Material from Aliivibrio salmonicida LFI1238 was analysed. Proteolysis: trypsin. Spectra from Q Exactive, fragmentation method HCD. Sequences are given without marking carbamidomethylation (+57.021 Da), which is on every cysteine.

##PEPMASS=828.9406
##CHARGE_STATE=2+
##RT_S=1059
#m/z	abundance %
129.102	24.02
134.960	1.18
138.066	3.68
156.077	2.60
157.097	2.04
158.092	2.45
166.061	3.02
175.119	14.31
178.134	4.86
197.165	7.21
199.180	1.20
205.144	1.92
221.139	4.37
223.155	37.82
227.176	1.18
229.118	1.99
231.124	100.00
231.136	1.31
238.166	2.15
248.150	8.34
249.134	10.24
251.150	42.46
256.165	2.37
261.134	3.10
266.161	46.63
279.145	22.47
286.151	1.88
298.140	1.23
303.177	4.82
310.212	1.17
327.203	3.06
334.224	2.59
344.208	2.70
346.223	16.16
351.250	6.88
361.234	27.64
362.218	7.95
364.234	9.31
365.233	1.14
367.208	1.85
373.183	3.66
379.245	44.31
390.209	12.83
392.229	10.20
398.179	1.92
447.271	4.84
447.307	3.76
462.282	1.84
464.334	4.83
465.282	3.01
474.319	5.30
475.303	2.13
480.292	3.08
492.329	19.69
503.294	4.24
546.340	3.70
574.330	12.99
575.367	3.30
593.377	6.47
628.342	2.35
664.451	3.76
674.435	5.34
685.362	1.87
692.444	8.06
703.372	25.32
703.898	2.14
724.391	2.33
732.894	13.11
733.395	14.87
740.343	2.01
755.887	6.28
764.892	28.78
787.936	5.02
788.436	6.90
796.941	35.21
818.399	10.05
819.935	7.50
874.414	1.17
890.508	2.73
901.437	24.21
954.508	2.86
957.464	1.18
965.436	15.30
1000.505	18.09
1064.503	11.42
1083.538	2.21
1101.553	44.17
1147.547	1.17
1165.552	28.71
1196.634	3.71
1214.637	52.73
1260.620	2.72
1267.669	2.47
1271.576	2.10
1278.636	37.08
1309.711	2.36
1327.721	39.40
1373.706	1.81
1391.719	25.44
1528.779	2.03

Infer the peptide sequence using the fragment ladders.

The precursor ion at m/z 828.9406 carries charge 2+, so its neutral mass is 1655.867 Da.

y fragments, read from the C-terminus, starting with one water and one proton (19.018):
y1 175.119: +156.101 = R
y? 303.177: +128.058 = perhaps Q, or A + G (order unknown)
y? 390.209: +87.032 = S
y? 503.294: +113.085 = L/I
y? 574.330: +71.036 = A
y? 703.372: +129.042 = E
y? 818.399: +115.027 = D
y? 965.436: +147.037 = M(+15.99)
y? 1064.503: +99.067 = V
y? 1165.552: +101.049 = T
y? 1278.636: +113.084 = L/I
y? 1391.719: +113.083 = L/I
y? 1528.779: +137.060 = H
End of the y ladder to MH+: 128.09 = K

Beginning at a proton (1.007), read the b ions from the N-terminus:
b2 266.161: +265.154 = perhaps H + K (order unknown)
b3 379.245: +113.084 = L/I
b4 492.329: +113.084 = L/I
b5 593.377: +101.048 = T
b6 692.444: +99.067 = V
b8 954.508: +262.064 = perhaps D + M(+15.99), or M + M (order unknown)
b? 1267.669: +313.161 = residues not identified by this step

From these steps alone: KHLLTVM(ox)DEALS<128.058>R. L = Leu or Ile.

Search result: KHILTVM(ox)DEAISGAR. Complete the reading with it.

Gap 128.058 -> GA (128.059)
Peptide mass: 1655.866 Da (calculated).

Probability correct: 99%
Labelled peaks: [(1214.637, "y12-CH4SO"), (266.161, "b2"), (379.245, "b3"), (1101.553, "y11-CH4SO"), (251.150, "int. HI"), (1327.721, "y13-CH4SO"), (223.155, "int. HI-CO"), (1278.636, "y12"), (796.941, "prec-CH4SO 2+"), (764.892, "y14 2+"), (1165.552, "y11"), (361.234, "b3-H2O"), (1391.719, "y13"), (703.372, "y7"), (901.437, "y9-CH4SO"), (492.329, "b4"), (1000.505, "y10-CH4SO"), (965.436, "y9"), (733.395, "y14-CH4SO 2+ M+1"), (175.119, "y1"), (732.894, "y14-CH4SO 2+"), (574.330, "y6"), (390.209, "y4"), (1064.503, "y10"), (249.134, "b2-NH3"), (818.399, "y8"), (364.234, "int. HIL"), (248.150, "b2-H2O"), (692.444, "b6"), (362.218, "b3-NH3"), (819.935, "prec-H2O 2+"), (351.250, "a3"), (593.377, "b5"), (755.887, "y14-H2O 2+"), (674.435, "b6-H2O"), (474.319, "b4-H2O"), (464.334, "a4"), (303.177, "y3"), (503.294, "y5"), (664.451, "a6"), (373.183, "y4-NH3"), (575.367, "b5-H2O"), (465.282, "int. HILT"), (954.508, "b8"), (890.508, "b8-CH4SO"), (1260.620, "y12-H2O"), (1267.669, "b11"), (158.092, "y1-NH3"), (238.166, "a2"), (475.303, "b4-NH3"), (1528.779, "y14"), (286.151, "y3-NH3"), (685.362, "y7-H2O"), (1373.706, "y13-H2O"), (199.180, "int. IL-CO"), (227.176, "int. IL"), (1147.547, "y11-H2O")]